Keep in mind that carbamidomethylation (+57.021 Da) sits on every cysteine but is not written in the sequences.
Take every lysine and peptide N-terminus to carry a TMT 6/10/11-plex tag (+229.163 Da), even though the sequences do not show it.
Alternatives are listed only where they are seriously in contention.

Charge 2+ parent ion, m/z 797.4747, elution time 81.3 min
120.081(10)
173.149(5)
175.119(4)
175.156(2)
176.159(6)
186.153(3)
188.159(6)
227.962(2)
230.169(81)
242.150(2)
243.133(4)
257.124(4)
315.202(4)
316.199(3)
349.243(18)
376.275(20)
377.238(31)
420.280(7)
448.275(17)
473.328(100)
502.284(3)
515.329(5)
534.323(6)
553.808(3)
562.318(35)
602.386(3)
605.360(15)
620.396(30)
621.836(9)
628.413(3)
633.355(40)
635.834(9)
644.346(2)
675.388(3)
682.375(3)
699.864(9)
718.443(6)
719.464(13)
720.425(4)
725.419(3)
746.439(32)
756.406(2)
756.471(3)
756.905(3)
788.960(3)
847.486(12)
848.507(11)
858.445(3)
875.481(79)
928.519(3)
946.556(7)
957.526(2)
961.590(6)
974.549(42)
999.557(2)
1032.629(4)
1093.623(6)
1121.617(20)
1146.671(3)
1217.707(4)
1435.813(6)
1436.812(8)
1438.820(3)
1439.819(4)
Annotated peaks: immonium F (120.08), cleaved tag (230.17), int(LE) (243.13), int(ANA) (257.12), a1 (349.24), y1 (376.28), b1 (377.24), a2 (420.28), b2 (448.28), y2 (473.33), a3 (534.32), b3 (562.32), y3-H2O (602.39), a4 (605.36), y3 (620.40), b4 (633.36), a5 (718.44), y4 (719.46), b5 (746.44), prec-NH3++ (788.96), a6 (847.49), y5 (848.51), b6 (875.48), a7 (946.56), b7-NH3 (957.53), y6 (961.59), b7 (974.55), y7 (1032.63), a8 (1093.62), b8 (1121.62), y8 (1146.67), y9 (1217.71)
Potential peptides:
1) FANALEVFPK - 99%
Modified residues: only the fixed ones; Chemical formula: C71[13C]8H122N14[15N]2O18; Calculated monoisotopic mass: 1592.9332 Da; Backbone bonds with an ion: 9 of 9; Species: Drosophila melanogaster; Observed mass: 1592.935 Da; Order not shown by the fragments: none

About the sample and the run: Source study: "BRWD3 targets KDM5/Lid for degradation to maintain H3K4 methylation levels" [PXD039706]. Sample source (organism): Drosophila melanogaster. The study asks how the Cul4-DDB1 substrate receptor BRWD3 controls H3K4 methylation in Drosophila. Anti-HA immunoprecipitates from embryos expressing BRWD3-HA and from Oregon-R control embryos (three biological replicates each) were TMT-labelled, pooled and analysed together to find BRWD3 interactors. 18-24 h embryos lysed in NP40 buffer; anti-HA magnetic bead IP; methanol/chloroform precipitation, trypsin digestion, TMT10plex labelling, pooled; MudPIT (C18/SCX) nanoLC-MS/MS with data-dependent HCD on Orbitrap. Sample conditions: material: embryos; time: 18-24 h after egg laying; extract: anti-HA immunoprecipitation; mixed conditions: BRWD3-HA IP and Oregon-R control IP, 3 replicates each. Enzyme: trypsin. Spectra from Orbitrap Fusion, fragmentation method HCD.